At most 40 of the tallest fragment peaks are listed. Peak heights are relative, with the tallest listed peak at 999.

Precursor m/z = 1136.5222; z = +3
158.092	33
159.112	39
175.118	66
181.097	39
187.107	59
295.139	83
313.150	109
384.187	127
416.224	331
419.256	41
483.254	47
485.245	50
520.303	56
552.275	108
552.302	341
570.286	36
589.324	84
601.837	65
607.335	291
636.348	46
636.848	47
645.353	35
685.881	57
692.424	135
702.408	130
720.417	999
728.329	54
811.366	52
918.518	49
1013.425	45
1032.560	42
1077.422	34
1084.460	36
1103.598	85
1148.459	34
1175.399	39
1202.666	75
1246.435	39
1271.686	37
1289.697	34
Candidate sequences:
1. (tmtpro)-NTSIPTNAVSVVSSVDSAQASDM(ox)GGES(ph)PGSR [98%]
Chemical formula: C128[13C]7H225N38[15N]2O58PS | Monoisotopic mass: 3406.5520 Da | Error: -2.1 ppm | Backbone bonds with an ion: 13 of 30 | Protein's organism: Homo sapiens | Observed mass: 3406.545 Da
Peak annotations:
720.417 b4
416.224 y4
607.335 b3
692.424 a4
702.408 b4-18
384.187 int PTNA
313.150 int PTN
1103.598 b8
589.324 b3-18
295.139 int PTN-18
1202.666 b9
175.118 y1
187.107 int VS
520.303 b2
728.329 y8-98
485.245 y5-98
918.518 b6
483.254 int PTNAV
1032.560 b7
419.256 b1
1246.435 y12
159.112 int VS-28
1175.399 y11
1271.686 b10-18
570.286 int PTNAVS
1077.422 y11-98
1289.697 b10
1148.459 y12-98
158.092 y1-17

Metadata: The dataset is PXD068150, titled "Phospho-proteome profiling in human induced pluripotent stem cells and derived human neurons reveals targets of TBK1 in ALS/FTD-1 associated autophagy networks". This one is from Homo sapiens. Sample details: method: TMTpro 18-plex, Orbitrap HCD MS2. The proteins had been digested by trypsin. Fragmentation = HCD.